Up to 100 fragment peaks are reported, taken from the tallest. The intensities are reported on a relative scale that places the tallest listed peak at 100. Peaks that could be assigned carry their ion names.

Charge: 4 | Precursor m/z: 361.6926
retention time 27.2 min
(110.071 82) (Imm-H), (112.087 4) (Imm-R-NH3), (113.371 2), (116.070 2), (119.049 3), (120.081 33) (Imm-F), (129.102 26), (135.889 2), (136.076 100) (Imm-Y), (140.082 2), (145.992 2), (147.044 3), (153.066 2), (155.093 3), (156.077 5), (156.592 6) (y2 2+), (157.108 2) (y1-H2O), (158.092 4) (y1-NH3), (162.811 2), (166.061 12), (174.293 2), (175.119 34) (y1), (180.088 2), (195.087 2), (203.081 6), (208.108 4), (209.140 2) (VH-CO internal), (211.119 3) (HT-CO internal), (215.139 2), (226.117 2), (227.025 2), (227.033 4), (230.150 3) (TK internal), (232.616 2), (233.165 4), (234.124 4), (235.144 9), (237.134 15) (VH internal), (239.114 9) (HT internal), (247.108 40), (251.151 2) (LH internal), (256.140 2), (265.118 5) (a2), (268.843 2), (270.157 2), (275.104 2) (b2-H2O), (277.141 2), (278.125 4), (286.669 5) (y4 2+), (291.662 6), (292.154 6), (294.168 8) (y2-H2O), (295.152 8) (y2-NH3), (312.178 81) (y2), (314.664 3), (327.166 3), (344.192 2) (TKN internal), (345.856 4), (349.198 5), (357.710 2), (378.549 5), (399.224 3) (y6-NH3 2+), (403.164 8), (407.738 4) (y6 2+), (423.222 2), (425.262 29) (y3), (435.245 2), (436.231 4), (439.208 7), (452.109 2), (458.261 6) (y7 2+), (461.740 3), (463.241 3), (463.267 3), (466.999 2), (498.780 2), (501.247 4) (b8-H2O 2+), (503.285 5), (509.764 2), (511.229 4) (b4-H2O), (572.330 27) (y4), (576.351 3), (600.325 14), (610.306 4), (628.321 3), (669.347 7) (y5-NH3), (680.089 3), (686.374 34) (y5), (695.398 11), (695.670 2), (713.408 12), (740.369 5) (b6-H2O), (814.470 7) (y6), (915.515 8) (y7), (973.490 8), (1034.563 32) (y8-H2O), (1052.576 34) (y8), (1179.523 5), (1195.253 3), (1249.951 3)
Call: EYVHTKNFLHR
P(correct): 0.50
Could also be: EYVHTKNFIHR (prob. 0.50)
The sequence fits with Ile and with Leu.

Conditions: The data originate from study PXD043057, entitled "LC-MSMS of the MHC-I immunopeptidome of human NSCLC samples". The sample under study is from Homo sapiens. Recorded for this sample: material: lung tumor tissue; clinical group: non-small cell lung carcinoma; extract: MHC class I immunoprecipitation (W6/32), eluted peptides. The spectra come from peptides that were not subjected to protease digestion. Measurements were performed with orbitrap as the instrument.